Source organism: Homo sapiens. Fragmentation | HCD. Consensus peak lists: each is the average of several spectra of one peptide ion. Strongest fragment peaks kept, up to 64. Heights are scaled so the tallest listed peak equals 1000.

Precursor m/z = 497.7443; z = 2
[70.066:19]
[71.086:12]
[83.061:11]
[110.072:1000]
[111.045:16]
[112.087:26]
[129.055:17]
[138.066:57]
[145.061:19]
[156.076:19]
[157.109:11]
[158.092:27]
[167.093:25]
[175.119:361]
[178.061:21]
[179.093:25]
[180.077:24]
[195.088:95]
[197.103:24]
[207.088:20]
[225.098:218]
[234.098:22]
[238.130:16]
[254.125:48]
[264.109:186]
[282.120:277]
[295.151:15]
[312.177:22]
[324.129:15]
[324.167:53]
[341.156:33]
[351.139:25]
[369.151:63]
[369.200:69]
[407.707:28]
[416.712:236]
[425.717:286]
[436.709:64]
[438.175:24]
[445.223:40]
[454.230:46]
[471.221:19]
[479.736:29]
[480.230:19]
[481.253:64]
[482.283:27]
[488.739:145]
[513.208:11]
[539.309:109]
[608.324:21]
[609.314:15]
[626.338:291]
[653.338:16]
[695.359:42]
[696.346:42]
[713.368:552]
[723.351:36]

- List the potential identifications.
  SGHSSGLGHR [0.99]

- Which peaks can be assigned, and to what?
  110.072: imm(H)
112.087: imm(R-17)
145.061: b2
157.109: y1-18
158.092: y1-17
167.093: internal-GH-28
175.119: y1
195.088: internal-GH
197.103: internal-HS-28
207.088: internal-HS-18
225.098: internal-HS
254.125: a3
264.109: b3-18
282.120: b3
295.151: y2-17
312.177: y2
341.156: a4
351.139: b4-18
369.151: b4
369.200: y3
416.712: y8-18^2
425.717: y8^2
438.175: b5-18
445.223: y9-18^2
454.230: y9^2
482.283: y4
488.739: prec-18^2
513.208: b6
539.309: y5
608.324: y6-18
609.314: y6-17
626.338: y6
695.359: y7-18
696.346: y7-17
713.368: y7

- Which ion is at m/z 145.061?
  The signal at m/z 145.061 is annotated b2: the first 2 residues (SG), charge 1+.

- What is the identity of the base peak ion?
  The signal at m/z 110.072 corresponds to imm(H), namely the immonium ion of histidine.

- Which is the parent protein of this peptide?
  Hornerin (HRNR, Q86YZ3), residues 1044 to 1053.